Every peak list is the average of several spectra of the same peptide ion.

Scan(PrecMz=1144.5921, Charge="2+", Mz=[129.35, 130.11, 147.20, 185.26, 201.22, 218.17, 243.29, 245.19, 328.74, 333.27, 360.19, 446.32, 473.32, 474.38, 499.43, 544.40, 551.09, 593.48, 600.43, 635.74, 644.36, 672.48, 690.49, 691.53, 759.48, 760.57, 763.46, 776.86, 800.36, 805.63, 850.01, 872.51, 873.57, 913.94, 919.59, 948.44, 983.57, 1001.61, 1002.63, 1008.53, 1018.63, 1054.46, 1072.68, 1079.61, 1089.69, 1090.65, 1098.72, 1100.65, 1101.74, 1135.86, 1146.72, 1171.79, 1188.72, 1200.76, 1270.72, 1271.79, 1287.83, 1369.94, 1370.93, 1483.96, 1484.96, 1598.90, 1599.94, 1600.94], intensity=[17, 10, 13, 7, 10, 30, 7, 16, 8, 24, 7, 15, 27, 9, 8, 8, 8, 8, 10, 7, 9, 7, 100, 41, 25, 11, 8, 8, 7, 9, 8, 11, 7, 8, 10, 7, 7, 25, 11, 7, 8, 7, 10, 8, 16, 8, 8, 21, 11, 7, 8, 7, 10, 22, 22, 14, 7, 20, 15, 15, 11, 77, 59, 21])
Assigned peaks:
m/z 147.20: y1
m/z 185.26: b2
m/z 201.22: y2-NH3
m/z 218.17: y2
m/z 333.27: y3
m/z 446.32: y4
m/z 551.09: b10++
m/z 593.48: y5
m/z 600.43: b11++
m/z 644.36: b6
m/z 672.48: y6-H2O
m/z 690.49: y6
m/z 691.53: y6 M+1
m/z 759.48: b7
m/z 760.57: b7 M+1
m/z 805.63: y7
m/z 872.51: b8
m/z 873.57: b8 M+1
m/z 919.59: y8
m/z 983.57: b9-H2O
m/z 1001.61: b9
m/z 1002.63: b9 M+1
m/z 1018.63: y9
m/z 1072.68: a10 or y10-NH3
m/z 1089.69: y10
m/z 1090.65: y10 M+1
m/z 1100.65: b10
m/z 1101.74: b10 M+1
m/z 1135.86: p-H2O++
m/z 1188.72: y11
m/z 1270.72: b12
m/z 1271.79: b12 M+1
m/z 1287.83: y12
m/z 1369.94: b13
m/z 1370.93: b13 M+1
m/z 1483.96: b14
m/z 1484.96: b14 M+1
m/z 1598.90: b15
m/z 1599.94: b15 M+1
Possible peptides:
- IATSRDDIEVVAVNDPFIDAK 99%
Formula: C100H162N26O35; Theoretical neutral mass: 2287.1696 Da

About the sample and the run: The sample was taken from Zea mays. Precursor fragmentation: HCD. Fragment tolerance: 0.5 m/z.